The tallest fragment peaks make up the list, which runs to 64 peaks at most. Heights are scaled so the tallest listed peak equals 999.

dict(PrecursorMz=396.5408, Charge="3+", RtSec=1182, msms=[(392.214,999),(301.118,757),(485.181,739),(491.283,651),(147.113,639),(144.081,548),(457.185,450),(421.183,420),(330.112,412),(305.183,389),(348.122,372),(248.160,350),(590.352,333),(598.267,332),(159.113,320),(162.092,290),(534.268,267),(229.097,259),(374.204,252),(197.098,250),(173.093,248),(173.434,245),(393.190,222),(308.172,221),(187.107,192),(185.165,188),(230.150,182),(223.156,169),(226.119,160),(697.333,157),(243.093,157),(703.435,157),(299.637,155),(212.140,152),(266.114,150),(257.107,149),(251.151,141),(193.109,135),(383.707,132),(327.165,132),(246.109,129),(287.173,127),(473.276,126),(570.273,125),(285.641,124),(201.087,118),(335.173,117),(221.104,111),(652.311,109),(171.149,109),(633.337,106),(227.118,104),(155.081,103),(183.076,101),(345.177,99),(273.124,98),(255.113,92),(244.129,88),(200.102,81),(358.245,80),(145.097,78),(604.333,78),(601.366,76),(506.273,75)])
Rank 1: [+42.0106]-SSMHLVVSGTK - 0.85
Modifications: acetylation on the N-terminus
Precursor error: -0.9 ppm
Explained intensity: 56%
Bonds covered: 8 of 10
Taxon: Clostridioides difficile
Observed mass: 1186.601 Da
Peak labels: {"y1": 147.11, "y2": 248.16, "y3": 305.18, "y4": 392.21, "y5": 491.28, "y6": 590.35, "y7": 703.44, "b3": 348.12, "b4": 485.18, "b4++": 243.09, "b5": 598.27, "b5++": 299.64, "b6": 697.33, "y2-H2O": 230.15, "y3-H2O": 287.17, "y4-H2O": 374.20, "y5-H2O": 473.28, "b3-H2O": 330.11, "a4": 457.19, "a5": 570.27, "int. VS-CO": 159.11, "int. VS": 187.11, "int. HL-CO": 223.16, "int. VSG-H2O": 226.12, "int. VSG": 244.13, "int. SGT": 246.11, "int. HL": 251.15, "int. VSGT": 345.18}

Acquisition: The origin of the sample is Clostridioides difficile 630. Experimental condition: strain: 630; material: cell lysate; extract: RNA-bait pull-down eluate (streptavidin beads). enzyme=trypsin. The peptide ions were fragmented by HCD; the mass spectrometer was Orbitrap Fusion.